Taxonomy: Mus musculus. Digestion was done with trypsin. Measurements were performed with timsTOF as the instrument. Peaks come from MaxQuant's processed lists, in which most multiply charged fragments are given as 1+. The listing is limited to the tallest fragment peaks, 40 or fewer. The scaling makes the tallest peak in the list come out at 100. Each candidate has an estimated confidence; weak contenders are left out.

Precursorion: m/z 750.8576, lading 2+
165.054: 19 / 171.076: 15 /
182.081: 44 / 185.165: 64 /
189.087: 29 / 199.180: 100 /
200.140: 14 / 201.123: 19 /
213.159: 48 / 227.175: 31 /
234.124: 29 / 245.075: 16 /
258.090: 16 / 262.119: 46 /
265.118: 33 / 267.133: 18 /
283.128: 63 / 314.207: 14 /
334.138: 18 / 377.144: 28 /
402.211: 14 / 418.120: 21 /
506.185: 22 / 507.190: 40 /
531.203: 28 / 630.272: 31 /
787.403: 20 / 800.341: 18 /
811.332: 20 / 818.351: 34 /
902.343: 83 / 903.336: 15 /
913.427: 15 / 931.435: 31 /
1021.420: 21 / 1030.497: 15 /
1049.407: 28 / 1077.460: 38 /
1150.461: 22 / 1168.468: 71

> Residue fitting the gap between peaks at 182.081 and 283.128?
Here the gap is 101.047, a match for threonine (T) with its residue mass of 101.048.

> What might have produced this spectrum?
LVTSPC[+57.0215]C[+57.0215]IVTSTY
Conf.: secure

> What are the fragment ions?
a2 = 185.165, y2 = 283.128, b2 = 213.159, y1 = 182.081, b7 = 818.351, y2-H2O = 265.118, b8 = 931.435, int(PC[+57.0215]C[+57.0215]IV) = 630.272, int(PC[+57.0215]C[+57.0215]I) = 531.203, int(PC[+57.0215]C[+57.0215]) = 418.120, b7-H2O = 800.341, b9 = 1030.497, b8-H2O = 913.427, b3 = 314.207

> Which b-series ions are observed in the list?
b2, b3, b7, b8 and b9.

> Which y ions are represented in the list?
y1 and y2.